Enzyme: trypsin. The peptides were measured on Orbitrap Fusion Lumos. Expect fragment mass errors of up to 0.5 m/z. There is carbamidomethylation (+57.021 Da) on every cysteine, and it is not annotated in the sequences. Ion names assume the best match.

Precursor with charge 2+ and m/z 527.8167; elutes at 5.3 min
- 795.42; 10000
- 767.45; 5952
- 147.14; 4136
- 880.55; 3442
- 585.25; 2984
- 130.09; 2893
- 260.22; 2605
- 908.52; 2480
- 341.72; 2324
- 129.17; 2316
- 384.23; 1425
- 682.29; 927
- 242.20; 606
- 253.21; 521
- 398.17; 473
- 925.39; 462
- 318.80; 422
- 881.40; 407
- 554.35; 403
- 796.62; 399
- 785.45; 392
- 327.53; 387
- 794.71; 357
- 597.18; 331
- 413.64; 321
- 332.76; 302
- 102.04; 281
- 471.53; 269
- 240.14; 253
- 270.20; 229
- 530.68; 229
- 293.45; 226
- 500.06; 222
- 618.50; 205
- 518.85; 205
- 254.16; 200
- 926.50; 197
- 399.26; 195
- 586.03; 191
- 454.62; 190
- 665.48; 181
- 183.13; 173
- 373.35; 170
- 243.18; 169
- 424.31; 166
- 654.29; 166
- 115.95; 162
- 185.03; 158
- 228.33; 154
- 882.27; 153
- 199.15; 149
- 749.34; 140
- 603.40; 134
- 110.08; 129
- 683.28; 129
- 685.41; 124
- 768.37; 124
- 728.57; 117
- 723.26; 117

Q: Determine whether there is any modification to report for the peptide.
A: No, none.

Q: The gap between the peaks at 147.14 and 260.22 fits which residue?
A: It works out to 113.08, which fits leucine or isoleucine (L/I) (residue mass 113.08).

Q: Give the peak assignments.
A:
147.14 y1 +K
260.22 y2 +I
785.45 y7
270.20 b2 +LR
585.25 b5 +EEG
682.29 b6 +P
341.72 b6(2+)
795.42 b7 +I
398.17 b7(2+)
908.52 b8 +I
129.17 y1-H2O
130.09 y1-NH3
384.23 y7-H2O(2+)
253.21 b2-NH3
880.55 a8
767.45 a7 or y7-H2O
518.85 prec-H2O(2+)
683.28 b6 isotope

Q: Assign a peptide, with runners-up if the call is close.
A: LREEGPIIK
Confidence: confident, 99%

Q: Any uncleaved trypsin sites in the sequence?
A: Total missed: 1 (after R2).